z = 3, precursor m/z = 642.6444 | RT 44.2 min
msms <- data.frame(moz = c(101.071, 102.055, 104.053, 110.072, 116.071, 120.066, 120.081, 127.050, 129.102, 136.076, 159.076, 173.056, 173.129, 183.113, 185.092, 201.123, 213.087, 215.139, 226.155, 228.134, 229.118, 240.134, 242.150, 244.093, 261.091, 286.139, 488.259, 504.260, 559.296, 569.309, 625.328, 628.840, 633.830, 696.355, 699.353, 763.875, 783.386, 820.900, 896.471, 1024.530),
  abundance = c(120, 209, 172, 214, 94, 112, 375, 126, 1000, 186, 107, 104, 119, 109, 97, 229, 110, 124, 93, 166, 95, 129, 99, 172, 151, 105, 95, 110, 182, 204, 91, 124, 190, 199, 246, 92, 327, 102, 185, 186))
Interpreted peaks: y_4 488.26 | y_5 559.30 | y_6 696.36 | y_7 783.39 | y_8 896.47 | y_9 1024.53 | y_10++ 569.31 | y_11++ 633.83 | y_12++ 699.35 | y_13++ 763.88 | y_14++ 820.90 | b_2 173.06 | b_3 286.14 | y_9-NH3++ 504.26 | internal-LS-CO 173.13 | internal-LS-H2O 183.11 | internal-LS 201.12 | internal-LN 228.13 | internal-DL 229.12 | internal-IQ 242.15 | internal-NE 244.09 | internal-EM 261.09 | Q immonium 101.07 | E immonium 102.06 | M immonium 104.05 | H immonium 110.07
Proposed peptide: GDLNEMEIQLSHANRQA (99%)
Modifications: none | Chemical formula: C78H128N26O29S | Error: +2.7 ppm | Matched intensity: 60% | Bonds covered: 12 of 16 | Order taken from the database: G1-D2, N14-A17

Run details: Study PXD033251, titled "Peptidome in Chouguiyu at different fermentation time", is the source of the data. Sample source (organism): Siniperca chuatsi. Peptides analyzed as is, no protease digest. MS2 spectra: HCD, acquired on Q Exactive HF.